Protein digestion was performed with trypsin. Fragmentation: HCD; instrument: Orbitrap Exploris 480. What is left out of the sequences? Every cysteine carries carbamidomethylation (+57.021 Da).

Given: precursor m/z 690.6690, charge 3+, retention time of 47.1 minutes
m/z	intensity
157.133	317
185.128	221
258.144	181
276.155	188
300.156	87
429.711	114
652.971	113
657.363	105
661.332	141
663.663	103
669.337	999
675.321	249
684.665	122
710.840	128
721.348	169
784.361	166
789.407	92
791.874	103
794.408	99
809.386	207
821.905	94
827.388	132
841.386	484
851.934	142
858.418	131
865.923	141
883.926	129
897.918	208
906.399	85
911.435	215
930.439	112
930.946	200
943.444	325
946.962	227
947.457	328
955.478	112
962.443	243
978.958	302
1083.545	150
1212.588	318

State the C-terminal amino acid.
The residue is lysine (K).

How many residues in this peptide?
Number of residues: 17.

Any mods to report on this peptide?
Yes. Modification list: oxidation on M13.

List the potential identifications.
LADELRQEQEHAM(ox)NIEK, probability 0.99

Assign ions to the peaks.
y2 276.155
y6 721.348
y7 858.418
y7^2 429.711
y15^2 943.444
y16^2 978.958
y16^3 652.971
b2 185.128
b3 300.156
b8 955.478
b9 1083.545
b10 1212.588
b11^2 675.321
b12^2 710.840
b13^2 784.361
b14^2 841.386
b15^2 897.918
b16^2 962.443
y2-H2O 258.144
y15-CH4SO^2 911.435
y16-CH4SO^2 946.962
a2 157.133
prec-CH4SO^3 669.337
prec-H2O^3 684.665
y16-CH4SO^2 isotope 947.457